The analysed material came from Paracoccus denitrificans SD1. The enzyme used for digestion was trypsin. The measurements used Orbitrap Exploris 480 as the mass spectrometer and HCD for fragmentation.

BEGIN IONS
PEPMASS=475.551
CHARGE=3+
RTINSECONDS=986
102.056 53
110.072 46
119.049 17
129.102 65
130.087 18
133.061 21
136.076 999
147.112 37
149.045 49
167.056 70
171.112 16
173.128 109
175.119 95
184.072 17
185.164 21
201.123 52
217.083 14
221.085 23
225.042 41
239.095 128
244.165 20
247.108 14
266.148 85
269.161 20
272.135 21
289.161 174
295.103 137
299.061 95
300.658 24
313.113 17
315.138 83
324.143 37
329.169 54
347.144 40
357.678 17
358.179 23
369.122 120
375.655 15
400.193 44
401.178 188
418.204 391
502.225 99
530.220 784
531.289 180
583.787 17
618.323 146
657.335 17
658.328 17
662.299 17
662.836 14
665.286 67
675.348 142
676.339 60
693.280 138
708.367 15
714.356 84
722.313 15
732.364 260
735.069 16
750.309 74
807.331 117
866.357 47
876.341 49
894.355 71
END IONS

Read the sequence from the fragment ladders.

With a charge of 3+, the precursor at m/z 475.551 amounts to 1423.631 Da as a neutral molecule.

With water plus a proton (19.018) as the starting point, the y ladder from the C-terminus reads:
y1 175.119: +156.101 = R
y2 289.161: +114.042 = N
y3 418.204: +129.043 = E
y4 531.289: +113.085 = L/I
y5 618.323: +87.034 = S
y6 675.348: +57.025 = G
y7 732.364: +57.016 = G
Subtracting the last y ion from MH+: 692.27 = an unresolved gap

b-ion series, N-terminus onward, starting at 1.007 (a proton):
b 401.178: +400.171 = an unresolved gap
b 530.220: +129.042 = E
b 693.280: +163.060 = Y
b 750.309: +57.029 = G
b 807.331: +57.022 = G
b 894.355: +87.024 = S

From these steps alone: [400.171 Da]EYGGSLENR. Each L may be isoleucine.

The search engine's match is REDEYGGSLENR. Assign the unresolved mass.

Gap 400.171 -> RED (400.171)
The whole peptide comes to 1423.633 Da, against 1423.631 measured.

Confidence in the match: 0.99
Peaks accounted for:
  175.119 y1
  289.161 y2
  418.204 y3
  531.289 y4
  266.148 y4^2+
  618.323 y5
  675.348 y6
  732.364 y7
  401.178 b3
  530.220 b4
  693.280 b5
  347.144 b5^2+
  750.309 b6
  375.655 b6^2+
  807.331 b7
  894.355 b8
  272.135 y2-NH3
  400.193 y3-H2O
  300.658 y5-H2O^2+
  657.335 y6-H2O
  329.169 y6-H2O^2+
  714.356 y7-H2O
  357.678 y7-H2O^2+
  876.341 b8-H2O
  502.225 a4
  665.286 a5
  722.313 a6
  173.128 int. SL-CO
  201.123 int. SL
  102.056 imm(E)
  136.076 imm(Y)